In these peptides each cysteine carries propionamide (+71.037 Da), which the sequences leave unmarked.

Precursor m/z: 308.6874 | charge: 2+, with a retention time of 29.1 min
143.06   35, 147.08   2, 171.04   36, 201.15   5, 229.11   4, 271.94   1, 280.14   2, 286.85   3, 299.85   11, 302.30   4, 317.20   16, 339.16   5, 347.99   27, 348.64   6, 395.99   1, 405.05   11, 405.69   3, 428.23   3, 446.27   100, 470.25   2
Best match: none found

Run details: Sample species: Clostridioides difficile 630. Conditions of this sample: strain: 630Δerm; material: cells; extract: cytosolic protein fraction; medium: brain heart infusion (BHI) complex medium; time: late exponential phase; internal standard: 15N-labelled cells grown on 15N-CDCM. Proteins were proteolysed with trypsin. The peptide ions were fragmented by CID; the mass spectrometer was LTQ Orbitrap Velos. Expect fragment mass errors of up to 0.5 m/z.